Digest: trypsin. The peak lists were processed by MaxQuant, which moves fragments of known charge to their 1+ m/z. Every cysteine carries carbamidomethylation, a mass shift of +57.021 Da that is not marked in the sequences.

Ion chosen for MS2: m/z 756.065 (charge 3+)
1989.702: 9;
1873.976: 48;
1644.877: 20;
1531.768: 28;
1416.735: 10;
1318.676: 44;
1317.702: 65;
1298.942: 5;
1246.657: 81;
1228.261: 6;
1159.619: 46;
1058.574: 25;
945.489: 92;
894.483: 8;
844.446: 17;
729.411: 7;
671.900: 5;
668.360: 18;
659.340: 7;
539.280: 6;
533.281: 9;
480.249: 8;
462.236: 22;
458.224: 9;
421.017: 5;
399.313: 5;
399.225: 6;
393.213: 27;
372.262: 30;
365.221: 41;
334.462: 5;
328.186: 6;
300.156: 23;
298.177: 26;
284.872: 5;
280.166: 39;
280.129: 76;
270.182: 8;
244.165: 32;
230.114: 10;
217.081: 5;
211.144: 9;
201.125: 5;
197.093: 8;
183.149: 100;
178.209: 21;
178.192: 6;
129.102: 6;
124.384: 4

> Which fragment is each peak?
244.165 is y2 +PK, 372.262 is y3 +K, 729.411 is y6 +EEV, 844.446 is y7 +D, 945.489 is y8 +T, 1058.574 is y9 +I, 1159.619 is y10 +T, 1246.657 is y11 +S, 1317.702 is y12 +A, 659.340 is y12++, 1416.735 is y13 +V, 1531.768 is y14 +D, 1644.877 is y15 +L, 1873.976 is y18 +SAA, 280.129 is b3 +[Gln->pyro-Glu]-QAP, 393.213 is b4 +I, 480.249 is b5 +S, 129.102 is y1-H2O, 462.236 is b5-H2O, 533.281 is b6-H2O, 365.221 is a4, 183.149 is internal PI-CO, 201.125 is internal IS, 211.144 is internal PI, 217.081 is internal TD, 230.114 is internal SAA, 280.166 is internal PIS-H2O, 298.177 is internal PIS, 300.156 is internal ALD, 328.186 is internal LDV, 399.225 is internal ALDV

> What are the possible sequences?
[Gln->pyro-Glu]-QAPISAALDVASTITDEEVKPK
Probability: 99%